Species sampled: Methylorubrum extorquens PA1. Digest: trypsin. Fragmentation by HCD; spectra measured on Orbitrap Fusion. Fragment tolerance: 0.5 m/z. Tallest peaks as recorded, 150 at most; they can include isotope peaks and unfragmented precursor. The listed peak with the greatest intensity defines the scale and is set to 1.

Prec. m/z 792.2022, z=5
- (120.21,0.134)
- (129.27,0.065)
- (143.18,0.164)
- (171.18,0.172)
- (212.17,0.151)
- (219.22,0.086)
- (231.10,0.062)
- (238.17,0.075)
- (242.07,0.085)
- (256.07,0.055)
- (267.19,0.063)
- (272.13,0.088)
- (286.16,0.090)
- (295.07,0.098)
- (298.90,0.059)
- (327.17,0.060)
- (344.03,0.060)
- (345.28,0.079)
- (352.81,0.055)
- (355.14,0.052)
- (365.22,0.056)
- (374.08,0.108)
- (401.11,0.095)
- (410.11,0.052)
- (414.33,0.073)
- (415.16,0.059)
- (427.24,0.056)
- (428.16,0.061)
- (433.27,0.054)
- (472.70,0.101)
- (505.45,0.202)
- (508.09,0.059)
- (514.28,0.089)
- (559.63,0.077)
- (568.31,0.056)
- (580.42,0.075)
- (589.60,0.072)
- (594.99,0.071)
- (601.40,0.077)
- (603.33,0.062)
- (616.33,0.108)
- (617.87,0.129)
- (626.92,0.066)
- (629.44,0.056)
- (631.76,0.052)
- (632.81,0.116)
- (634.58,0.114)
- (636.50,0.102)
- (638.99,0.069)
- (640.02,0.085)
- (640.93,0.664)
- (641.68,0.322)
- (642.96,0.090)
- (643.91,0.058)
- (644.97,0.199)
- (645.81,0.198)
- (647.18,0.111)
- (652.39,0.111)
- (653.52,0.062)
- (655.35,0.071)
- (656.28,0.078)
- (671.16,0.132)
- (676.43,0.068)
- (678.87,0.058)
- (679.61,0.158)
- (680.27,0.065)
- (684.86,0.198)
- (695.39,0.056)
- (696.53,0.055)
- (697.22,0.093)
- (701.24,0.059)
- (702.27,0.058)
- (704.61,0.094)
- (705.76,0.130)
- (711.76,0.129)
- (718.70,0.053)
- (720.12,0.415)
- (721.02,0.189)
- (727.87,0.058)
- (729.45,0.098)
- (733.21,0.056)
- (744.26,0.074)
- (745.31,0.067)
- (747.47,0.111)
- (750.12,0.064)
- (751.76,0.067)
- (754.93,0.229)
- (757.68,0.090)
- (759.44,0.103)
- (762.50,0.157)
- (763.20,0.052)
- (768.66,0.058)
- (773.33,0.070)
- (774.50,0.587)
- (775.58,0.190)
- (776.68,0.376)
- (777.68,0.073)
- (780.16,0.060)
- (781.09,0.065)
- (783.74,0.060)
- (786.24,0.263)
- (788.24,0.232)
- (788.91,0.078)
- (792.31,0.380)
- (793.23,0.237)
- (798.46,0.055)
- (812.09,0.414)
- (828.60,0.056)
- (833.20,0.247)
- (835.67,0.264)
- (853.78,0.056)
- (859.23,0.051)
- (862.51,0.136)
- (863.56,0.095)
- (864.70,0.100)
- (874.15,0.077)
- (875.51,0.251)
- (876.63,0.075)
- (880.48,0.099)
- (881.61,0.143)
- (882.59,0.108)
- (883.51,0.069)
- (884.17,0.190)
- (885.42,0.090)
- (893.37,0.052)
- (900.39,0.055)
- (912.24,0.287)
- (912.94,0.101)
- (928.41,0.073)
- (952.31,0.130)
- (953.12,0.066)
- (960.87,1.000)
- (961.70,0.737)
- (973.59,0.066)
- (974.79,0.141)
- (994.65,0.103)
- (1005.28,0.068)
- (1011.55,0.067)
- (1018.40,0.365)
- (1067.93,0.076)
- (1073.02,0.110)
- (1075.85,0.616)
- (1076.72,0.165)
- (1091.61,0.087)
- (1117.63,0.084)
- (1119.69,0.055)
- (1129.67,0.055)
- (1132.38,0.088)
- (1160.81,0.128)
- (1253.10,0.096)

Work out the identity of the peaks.
120.21 imm(F) | 267.19 a2 | 295.07 b2 | 414.33 y4 | 505.45 y9 2+ | 640.93 y17 3+ | 656.28 y6 | 720.12 y12 2+ | 733.21 b6 | 774.50 y21 3+ | 776.68 y13 2+ | 812.09 y22 3+ | 833.20 y14 2+ | 835.67 y23 3+ | 880.48 b7 | 881.61 y8 | 912.24 y16 2+ or y25-H2O 3+ | 960.87 y17 2+ | 1018.40 y18 2+ | 1075.85 y19 2+ or y29 3+ | 1091.61 b9 | 1132.38 y20 2+ | 1160.81 y21 2+

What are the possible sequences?
MYIHTSFPNNTFALGLDDPGTILWQDKPKQNPAAR (99%)

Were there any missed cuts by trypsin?
Total missed: 1 (after K29).

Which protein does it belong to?
Methanol dehydrogenase, alpha subunit (mxaF, A0A1P8QPB7), residues 92 to 126.

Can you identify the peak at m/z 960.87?
m/z 960.87, ion y17 2+, the last 17 residues (PGTILWQDKPKQNPAAR), charge 2+.

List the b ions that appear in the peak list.
b2, b6, b7 and b9.